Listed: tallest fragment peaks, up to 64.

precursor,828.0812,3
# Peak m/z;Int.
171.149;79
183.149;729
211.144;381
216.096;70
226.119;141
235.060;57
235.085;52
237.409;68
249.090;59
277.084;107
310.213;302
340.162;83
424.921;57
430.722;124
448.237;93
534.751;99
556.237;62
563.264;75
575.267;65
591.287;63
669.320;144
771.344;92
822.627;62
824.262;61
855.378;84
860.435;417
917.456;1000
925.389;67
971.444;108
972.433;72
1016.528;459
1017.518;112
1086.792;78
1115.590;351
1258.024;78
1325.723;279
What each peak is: [(917.456, "y9"), (183.149, "PI-CO internal"), (1016.528, "y10"), (860.435, "y8"), (211.144, "PI internal"), (1115.590, "y11"), (310.213, "PIV internal"), (1325.723, "y13"), (669.320, "PQNSEI internal"), (226.119, "PQ internal"), (430.722, "y8^2"), (448.237, "y4"), (855.378, "b8"), (340.162, "PQN internal"), (563.264, "y5"), (216.096, "SQ internal"), (925.389, "b9-NH3"), (556.237, "PQNSE internal")]
Candidate: DAPQNSEISSQPIVVGPTVDSDVK
Conf.: 90%
Modified residues: none; Formula: C105H172N28O41; Error: -0.7 ppm; Residues the ladder does not order: D1-I8, S9-Q11, P12-I13, P17-V19, S21-K24

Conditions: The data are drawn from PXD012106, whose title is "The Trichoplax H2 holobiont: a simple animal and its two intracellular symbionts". The biological source of the sample is Trichoplax sp. H2. Recorded for this sample: material: whole animals. Digestion protease: trypsin. Fragmentation: HCD; instrument: Q Exactive.